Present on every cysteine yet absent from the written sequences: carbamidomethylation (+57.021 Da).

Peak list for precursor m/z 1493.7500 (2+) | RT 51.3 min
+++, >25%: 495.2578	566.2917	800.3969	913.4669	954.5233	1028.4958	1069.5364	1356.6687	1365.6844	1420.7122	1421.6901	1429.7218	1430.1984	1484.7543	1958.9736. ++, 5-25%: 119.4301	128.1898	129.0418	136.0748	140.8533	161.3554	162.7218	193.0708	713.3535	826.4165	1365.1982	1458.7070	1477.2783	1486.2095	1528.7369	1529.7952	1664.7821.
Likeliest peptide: KEFGGGHIKDELFGTVKDDLSFAGYQK
Assignment confidence: secure, 99%
Modifications: none; Theoretical neutral mass: 2985.4872 Da; Intensity explained: 69%; Protein: Twinfilin-2 (TWF2, Q6IBS0); Residues: 110-136; Precursor neutral mass: 2985.485 Da; Order not fixed by the main ion series: F3-I8, E11-F13, G14-D18, G24-Y25
Fragment ions: 136.0748 Y immonium; 495.2578 y4+; 566.2917 y5+; 713.3535 y6+; 800.3969 y7+; 826.4165 b8+; 913.4669 y8+; 954.5233 b9+; 1028.4958 y9+; 1069.5364 b10+; 1356.6687 b25++; 1365.1982 y25++; 1420.7122 b26++; 1429.7218 y26++; 1484.7543 precursor-H2O++; 1528.7369 y14+; 1958.9736 b18+

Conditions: Derived from Homo sapiens. Protease used: trypsin. Tandem mass spectra were obtained by HCD.